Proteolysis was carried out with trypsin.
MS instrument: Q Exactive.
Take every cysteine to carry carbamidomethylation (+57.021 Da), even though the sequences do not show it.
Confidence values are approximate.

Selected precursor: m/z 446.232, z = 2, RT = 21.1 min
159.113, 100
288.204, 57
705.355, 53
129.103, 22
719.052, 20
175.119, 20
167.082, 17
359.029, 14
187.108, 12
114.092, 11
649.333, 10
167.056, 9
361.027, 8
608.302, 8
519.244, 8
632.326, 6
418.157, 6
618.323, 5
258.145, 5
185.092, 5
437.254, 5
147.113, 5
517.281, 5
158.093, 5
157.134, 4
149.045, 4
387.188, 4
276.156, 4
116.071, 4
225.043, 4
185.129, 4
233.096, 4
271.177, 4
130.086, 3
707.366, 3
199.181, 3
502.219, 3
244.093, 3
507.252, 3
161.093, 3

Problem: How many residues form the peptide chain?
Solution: The peptide is 8 residues long.

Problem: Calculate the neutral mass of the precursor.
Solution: In daltons, 890.449, from (m/z − 1.00728) × 2.

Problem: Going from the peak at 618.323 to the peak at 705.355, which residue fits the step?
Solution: Gap 87.032: serine (S), residue mass 87.032.

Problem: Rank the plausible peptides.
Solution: SVSTNDIR
Match confidence: 0.99
Not ruled out: none

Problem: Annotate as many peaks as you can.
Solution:
159.11	a2
288.20	y2
705.36	y6
175.12	y1
187.11	b2
418.16	internal STND
618.32	y5
158.09	y1-NH3
271.18	y2-NH3

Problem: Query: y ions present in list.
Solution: y1, y2, y5 and y6.

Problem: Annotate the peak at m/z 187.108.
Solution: You are looking at b2 at m/z 187.108, which corresponds to the first 2 residues (SV), charge 1+.

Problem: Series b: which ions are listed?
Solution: b2.